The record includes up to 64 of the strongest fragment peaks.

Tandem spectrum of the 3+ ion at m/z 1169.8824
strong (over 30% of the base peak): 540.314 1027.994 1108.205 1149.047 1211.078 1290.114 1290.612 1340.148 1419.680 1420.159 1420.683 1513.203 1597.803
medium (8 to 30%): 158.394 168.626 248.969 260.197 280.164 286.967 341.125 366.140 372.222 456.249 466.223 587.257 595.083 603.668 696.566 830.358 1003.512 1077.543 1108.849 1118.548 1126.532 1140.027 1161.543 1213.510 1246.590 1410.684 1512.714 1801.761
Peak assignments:
  1003.512 y17++
  1211.078 y20++
  1246.590 y21++
  1290.114 y22++
  1419.680 y24++
  1512.714 y25++
  830.358 b7
  1801.761 b16
  1410.684 y24-H2O++
  466.223 b5-H2O
  1290.612 y22++ 13C
  1513.203 y25++ 13C
Putative peptide: ADPSLWC[Carbamidomethyl]VSAWNDNGKEQMVDASRPELLYR - strong, 90%
Monoisotopic mass: 3506.6347 Da | Error: -2.7 ppm | Intensity explained: 38% | Bond coverage: 8 of 29 | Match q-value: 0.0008 | Source protein: Alpha-1,3-mannosyl-glycoprotein 2-beta-N-acetylglucosaminyltransferase (MGAT1, P26572) | Residues: 231-260 | Taxon: Homo sapiens | Observed mass: 3506.625 Da | Residues whose order the peaks leave open: A1-L5, W11-D13, N14-K16, E17-R30

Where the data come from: The specimen is from Homo sapiens. Sample details: material: retinal pigment epithelium, organelle-enriched fraction; clinical group: early AMD (Minnesota Grading System stage 2). Proteins were cut into peptides with trypsin. MS instrument: Orbitrap Fusion Lumos.